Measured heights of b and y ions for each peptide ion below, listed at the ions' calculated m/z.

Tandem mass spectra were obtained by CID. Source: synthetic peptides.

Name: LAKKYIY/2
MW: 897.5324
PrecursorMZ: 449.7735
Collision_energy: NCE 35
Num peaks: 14
182.081 65 y1
185.128 10 b2
293.665 2 y4²⁺
295.165 7 y2
313.223 2 b3
357.713 17 y5²⁺
359.237 45 b6²⁺
393.231 26 y6²⁺
441.318 54 b4
586.324 17 y4
604.382 18 b5
714.419 37 y5
717.466 100 b6
785.456 13 y6

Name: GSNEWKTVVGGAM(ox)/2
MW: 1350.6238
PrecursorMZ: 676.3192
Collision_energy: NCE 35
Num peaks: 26
237.090 7 y2
294.112 9 y3
351.133 45 y4
388.146 6 b4
450.202 36 y5
451.722 5 b8²⁺
501.256 1 b9²⁺
529.767 4 b10²⁺
547.271 2 y10²⁺
549.270 5 y6
558.278 4 b11²⁺
574.226 19 b5
593.796 7 b12²⁺
604.292 6 y11²⁺
647.808 8 y12²⁺
650.318 19 y7
702.321 7 b6
778.413 27 y8
803.368 5 b7
902.437 34 b8
964.492 23 y9
1001.505 100 b9
1058.526 15 b10
1093.535 3 y10
1115.548 8 b11
1186.585 32 b12

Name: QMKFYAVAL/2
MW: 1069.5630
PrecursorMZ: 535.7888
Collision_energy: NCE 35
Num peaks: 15
203.139 14 y2
260.106 2 b2
302.207 2 y3
373.245 1 y4
385.189 1 b6²⁺
388.201 2 b3
406.239 2 y7²⁺
434.723 14 b7²⁺
470.241 100 b8²⁺
471.760 3 y8²⁺
698.333 1 b5
769.370 4 b6
811.471 3 y7
868.439 21 b7
939.476 6 b8

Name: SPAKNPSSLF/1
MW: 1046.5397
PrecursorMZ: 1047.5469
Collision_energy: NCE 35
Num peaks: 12
384.224 9 b4
453.234 2 y4
498.267 30 b5
550.287 13 y5
595.320 2 b6
664.330 15 y6
682.352 4 b7
769.384 14 b8
792.425 26 y7
863.462 14 y8
882.468 100 b9
960.515 2 y9

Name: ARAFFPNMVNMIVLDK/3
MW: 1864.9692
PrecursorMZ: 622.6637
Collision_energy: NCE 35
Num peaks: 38
228.146 2 b2
237.650 10 y4²⁺
262.140 6 y2
294.192 4 y5²⁺
297.163 2 b5²⁺
345.690 4 b6²⁺
359.712 4 y6²⁺
375.224 20 y3
402.711 14 b7²⁺
416.733 12 y7²⁺
446.251 4 b4
466.268 18 y8²⁺
468.231 69 b8²⁺
474.292 20 y4
517.766 65 b9²⁺
531.788 31 y9²⁺
574.787 24 b10²⁺
587.376 59 y5
588.809 29 y10²⁺
593.319 43 b5
637.336 31 y11²⁺
640.307 22 b11²⁺
690.372 12 b6
696.849 33 b12²⁺
710.870 8 y12²⁺
718.417 18 y6
746.384 45 b13²⁺
784.404 8 y13²⁺
802.926 43 b14²⁺
804.415 4 b7
819.923 41 y14²⁺
832.460 100 y7
860.439 16 b15²⁺
897.973 2 y15²⁺
931.528 29 y8
935.456 24 b8
1034.524 4 b9
1062.569 6 y9

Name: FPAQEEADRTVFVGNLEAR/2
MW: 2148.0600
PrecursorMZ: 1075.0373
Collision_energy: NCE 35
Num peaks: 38
444.224 4 b4
488.283 6 y4
573.267 11 b5
602.326 6 y5
622.799 9 b11²⁺
631.354 100 y11²⁺
659.347 36 y6
688.868 2 y12²⁺
696.333 4 b12²⁺
702.309 8 b6
724.386 42 y13²⁺
745.867 8 b13²⁺
758.416 19 y7
773.346 8 b7
774.378 8 b14²⁺
788.908 60 y14²⁺
831.400 6 b15²⁺
887.942 8 b16²⁺
888.373 98 b8
905.484 38 y8
987.981 2 b18²⁺
1001.503 15 y18²⁺
1004.552 28 y9
1044.474 55 b9
1105.600 47 y10
1145.522 6 b10
1244.591 38 b11
1261.701 89 y11
1376.728 4 y12
1391.659 9 b12
1447.765 6 y13
1490.727 15 b13
1547.749 4 b14
1661.792 8 b15
1774.876 8 b16
1903.918 13 b17
1904.946 100 y17
1974.956 6 b18

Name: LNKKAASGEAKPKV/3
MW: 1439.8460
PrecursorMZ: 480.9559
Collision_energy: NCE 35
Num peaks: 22
228.134 25 b2
246.181 3 y2
336.208 41 y6²⁺
343.234 2 y3
356.229 8 b3
357.219 2 b7²⁺
408.235 2 y8²⁺
443.753 51 y9²⁺
471.329 35 y4
485.769 4 b10²⁺
542.366 3 y5
543.319 90 y11²⁺
598.343 100 b12²⁺
607.367 99 y12²⁺
626.398 1 b6
664.388 20 y13²⁺
671.409 5 y6
770.452 1 b8
815.462 1 y8
886.499 2 y9
957.536 2 y10
970.532 3 b10

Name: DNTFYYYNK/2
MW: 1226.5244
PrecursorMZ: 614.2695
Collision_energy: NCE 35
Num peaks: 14
230.077 19 b2
261.156 7 y2
331.125 19 b3
424.219 22 y3
478.193 15 b4
499.735 4 y7²⁺
587.282 48 y4
641.257 19 b5
750.346 100 y5
804.320 11 b6
897.414 59 y6
967.383 7 b7
998.462 41 y7
1081.426 7 b8

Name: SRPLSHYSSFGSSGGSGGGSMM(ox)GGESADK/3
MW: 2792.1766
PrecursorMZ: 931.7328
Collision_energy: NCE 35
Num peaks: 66
333.177 3 y3
339.688 13 b6²⁺
341.193 8 b3
405.669 5 y8²⁺
420.209 47 y4
421.219 9 b7²⁺
454.277 16 b4
464.735 9 b8²⁺
508.251 8 b9²⁺
514.705 1 y10²⁺
541.309 18 b5
549.251 16 y5
581.786 8 b10²⁺
600.237 8 y13²⁺
606.273 15 y6
610.296 15 b11²⁺
643.753 15 y14²⁺
653.812 20 b12²⁺
663.294 59 y7
678.368 38 b6
697.328 19 b13²⁺
700.774 15 y16²⁺
725.839 20 b14²⁺
744.290 6 y17²⁺
754.350 42 b15²⁺
787.807 14 y18²⁺
797.866 42 b16²⁺
810.330 10 y8
816.317 19 y19²⁺
826.377 49 b17²⁺
841.432 46 b7
854.887 42 b18²⁺
883.398 56 b19²⁺
889.851 14 y20²⁺
941.370 11 y9
976.883 27 y22²⁺
992.434 10 b21²⁺
1015.496 19 b9
1028.402 10 y10
1058.415 9 y23²⁺
1065.952 43 b22²⁺
1085.424 41 y11
1094.463 29 b23²⁺
1122.974 11 b24²⁺
1126.945 4 y24²⁺
1142.445 32 y12
1162.564 19 b10
1199.467 100 y13
1219.585 23 b11
1231.011 20 b26²⁺
1286.499 22 y14
1306.617 30 b12
1324.043 41 b28²⁺
1343.520 20 y15
1393.650 5 b13
1400.542 37 y16
1450.671 3 b14
1487.574 18 y17
1507.692 6 b15
1574.606 10 y18
1594.724 6 b16
1631.627 24 y19
1651.746 1 b17
1778.696 4 y20
1865.728 5 y21
1952.760 4 y22

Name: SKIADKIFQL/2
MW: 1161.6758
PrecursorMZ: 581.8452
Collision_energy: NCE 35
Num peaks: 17
216.134 7 b2
260.160 2 y2
329.218 5 b3
400.255 4 b4
407.229 2 y3
452.269 2 b8²⁺
515.282 100 b5
516.298 49 b9²⁺
520.313 2 y4
538.329 3 y9²⁺
643.377 2 b6
648.408 5 y5
756.461 7 b7
763.435 6 y6
834.472 18 y7
903.530 5 b8
947.556 19 y8

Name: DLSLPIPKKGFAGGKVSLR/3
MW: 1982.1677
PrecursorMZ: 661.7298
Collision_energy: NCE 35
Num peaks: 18
229.118 2 b2
316.150 5 b3
474.303 2 y4
496.811 1 b9²⁺
560.335 2 y11²⁺
624.383 2 y12²⁺
672.909 20 y13²⁺
716.441 4 y7
729.451 4 y14²⁺
755.443 2 b15²⁺
777.978 100 y15²⁺
787.478 3 y8
834.520 7 y16²⁺
878.036 21 y17²⁺
905.035 1 b18²⁺
991.568 4 y10
992.614 2 b9
1119.663 2 y11

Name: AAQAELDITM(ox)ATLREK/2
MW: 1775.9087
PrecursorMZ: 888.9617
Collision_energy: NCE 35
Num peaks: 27
432.257 25 y3
471.220 25 b5
545.341 38 y4
584.304 25 b6
646.388 50 y5
653.855 25 y11²⁺
699.331 62 b7
717.425 62 y6
718.377 62 y12²⁺
751.388 25 b14²⁺
753.895 50 y13²⁺
812.415 38 b8
815.909 38 b15²⁺
817.925 38 y14²⁺
853.443 38 y15²⁺
864.461 38 y7
913.463 25 b9
965.508 75 y8
1060.498 12 b10
1078.593 100 y9
1131.535 25 b11
1193.620 88 y10
1232.583 12 b12
1306.703 62 y11
1435.746 25 y12
1501.768 12 b14
1630.811 12 b15

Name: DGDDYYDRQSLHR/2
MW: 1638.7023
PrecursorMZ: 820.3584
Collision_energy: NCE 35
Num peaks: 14
398.730 17 y6²⁺
512.294 2 y4
619.307 48 y9²⁺
640.353 4 y5
676.821 45 y10²⁺
729.236 1 b6
733.303 4 b12²⁺
734.334 3 y11²⁺
762.845 100 y12²⁺
796.454 9 y6
844.263 2 b7
1000.364 2 b8
1328.539 1 b11
1465.598 6 b12

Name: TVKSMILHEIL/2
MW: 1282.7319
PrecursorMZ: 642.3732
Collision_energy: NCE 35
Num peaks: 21
201.123 3 b2
245.186 2 y2
374.229 1 y3
416.250 2 b4
455.763 9 b8²⁺
511.287 20 y4
520.284 62 b9²⁺
542.315 24 y9²⁺
547.291 2 b5
576.826 100 b10²⁺
591.849 1 y10²⁺
624.372 21 y5
660.375 6 b6
737.456 4 y6
773.459 9 b7
868.496 3 y7
910.518 10 b8
955.528 12 y8
1039.560 7 b9
1083.623 7 y9
1152.645 1 b10